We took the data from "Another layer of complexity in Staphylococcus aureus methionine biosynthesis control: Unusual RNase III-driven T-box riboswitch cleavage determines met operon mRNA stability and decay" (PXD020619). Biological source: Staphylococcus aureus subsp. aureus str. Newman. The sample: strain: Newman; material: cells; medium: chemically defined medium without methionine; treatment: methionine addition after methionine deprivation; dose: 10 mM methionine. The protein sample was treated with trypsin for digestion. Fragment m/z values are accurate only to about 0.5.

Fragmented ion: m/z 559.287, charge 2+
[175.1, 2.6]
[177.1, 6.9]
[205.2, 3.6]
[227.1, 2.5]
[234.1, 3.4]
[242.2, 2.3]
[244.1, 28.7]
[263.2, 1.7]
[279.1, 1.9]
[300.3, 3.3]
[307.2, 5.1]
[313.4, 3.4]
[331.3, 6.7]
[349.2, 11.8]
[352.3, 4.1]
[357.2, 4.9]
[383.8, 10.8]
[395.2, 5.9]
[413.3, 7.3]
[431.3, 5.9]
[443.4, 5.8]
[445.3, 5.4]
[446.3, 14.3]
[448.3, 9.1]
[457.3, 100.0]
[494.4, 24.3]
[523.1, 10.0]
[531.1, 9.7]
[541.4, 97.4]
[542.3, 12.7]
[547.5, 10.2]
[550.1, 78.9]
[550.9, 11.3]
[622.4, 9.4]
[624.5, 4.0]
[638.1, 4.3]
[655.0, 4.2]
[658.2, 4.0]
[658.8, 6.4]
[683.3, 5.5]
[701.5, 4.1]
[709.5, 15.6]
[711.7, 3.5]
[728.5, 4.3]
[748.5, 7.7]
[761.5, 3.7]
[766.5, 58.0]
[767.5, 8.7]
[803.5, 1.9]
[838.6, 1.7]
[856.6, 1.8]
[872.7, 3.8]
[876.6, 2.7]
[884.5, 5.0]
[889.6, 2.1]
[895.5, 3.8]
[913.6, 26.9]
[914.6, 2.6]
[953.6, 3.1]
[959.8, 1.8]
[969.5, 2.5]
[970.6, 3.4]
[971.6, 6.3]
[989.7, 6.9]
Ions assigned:
m/z 457.3: y8^2
m/z 550.1: precursor-H2O^2
m/z 766.5: y7
m/z 913.6: y8
m/z 494.4: y4
m/z 709.5: y6
m/z 383.8: y7^2
m/z 531.1: y9^2
m/z 622.4: y5
m/z 448.3: y8-H2O^2
m/z 767.5: y7 isotope
m/z 748.5: y7-H2O
m/z 971.6: b9
m/z 884.5: b8
m/z 352.3: b3
m/z 895.5: y8-H2O
m/z 205.2: b2
m/z 234.1: y2
m/z 953.6: b9-H2O
m/z 914.6: y8 isotope
Interpretation: GFFGSKPYSK 99%
Formula: C54H76N12O14; Matched intensity: 53%; Backbone bonds with an ion: 8 of 9; From protein: Uracil-DNA glycosylase (ung, A6QEN4); Location: 189-198; Precursor neutral mass: 1116.559 Da